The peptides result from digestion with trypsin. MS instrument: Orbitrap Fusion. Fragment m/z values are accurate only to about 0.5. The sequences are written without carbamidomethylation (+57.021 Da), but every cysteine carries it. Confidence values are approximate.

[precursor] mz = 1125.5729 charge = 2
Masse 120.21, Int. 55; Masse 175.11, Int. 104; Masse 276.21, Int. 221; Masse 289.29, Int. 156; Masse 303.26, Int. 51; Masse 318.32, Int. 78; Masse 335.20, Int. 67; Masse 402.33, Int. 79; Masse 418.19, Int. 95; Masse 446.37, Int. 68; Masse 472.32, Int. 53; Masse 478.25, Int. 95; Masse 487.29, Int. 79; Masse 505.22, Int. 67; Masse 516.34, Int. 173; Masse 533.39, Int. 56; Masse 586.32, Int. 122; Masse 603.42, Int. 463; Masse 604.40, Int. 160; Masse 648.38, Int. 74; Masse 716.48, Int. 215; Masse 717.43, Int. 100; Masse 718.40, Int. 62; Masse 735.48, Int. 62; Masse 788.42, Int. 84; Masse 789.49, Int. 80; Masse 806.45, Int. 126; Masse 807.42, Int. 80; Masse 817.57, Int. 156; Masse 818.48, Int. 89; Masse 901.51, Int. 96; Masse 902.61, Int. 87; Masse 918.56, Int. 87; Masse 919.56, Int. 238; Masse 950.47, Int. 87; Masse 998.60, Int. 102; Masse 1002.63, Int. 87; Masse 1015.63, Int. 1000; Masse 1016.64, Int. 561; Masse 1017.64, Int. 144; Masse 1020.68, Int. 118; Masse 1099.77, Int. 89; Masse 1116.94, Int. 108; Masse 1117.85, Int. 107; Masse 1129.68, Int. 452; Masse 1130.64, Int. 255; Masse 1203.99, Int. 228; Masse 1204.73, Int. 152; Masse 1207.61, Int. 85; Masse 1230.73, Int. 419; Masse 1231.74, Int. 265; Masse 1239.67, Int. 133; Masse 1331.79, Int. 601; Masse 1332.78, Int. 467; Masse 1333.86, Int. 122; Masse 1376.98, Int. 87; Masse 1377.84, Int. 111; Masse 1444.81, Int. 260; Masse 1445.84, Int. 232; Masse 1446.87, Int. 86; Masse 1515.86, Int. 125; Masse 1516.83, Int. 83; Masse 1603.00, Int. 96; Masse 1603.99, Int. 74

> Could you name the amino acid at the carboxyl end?
R, that is, arginine.

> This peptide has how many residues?
Residue count: 21.

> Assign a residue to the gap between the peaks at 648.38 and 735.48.
Taking the difference yields 87.10, in agreement with serine (S), residue mass 87.03.

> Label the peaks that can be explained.
175.11  y1 +R
289.29  y2 +N
402.33  y3 +I
603.42  y5 +SN
716.48  y6 +L
817.57  y7 +T
918.56  y8 +T
1015.63  y9 +P
1129.68  y10 +N
1230.73  y11 +T
1331.79  y12 +T
1444.81  y13 +L
1515.86  y14 +A
1603.00  y15 +S
318.32  b3 +GLF
446.37  b4 +Q
533.39  b5 +S
648.38  b6 +D
735.48  b7 +S
806.45  b8 +A
919.56  b9 +L
1020.68  b10 +T
586.32  y5-NH3
998.60  y9-NH3
788.42  b8-H2O
1002.63  b10-H2O
505.22  a5
516.34  y4 or b5-NH3
901.51  b9-H2O or y8-NH3
1116.94  prec-H2O(2+)
120.21  imm(F)
604.40  y5 13C
807.42  b8 13C
818.48  y7 13C
1016.64  y9 13C
1130.64  y10 13C
1231.74  y11 13C
1445.84  y13 13C
1603.99  y15 13C

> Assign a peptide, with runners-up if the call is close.
1) GLFQSDSALTTNPTTLSNINR (confident)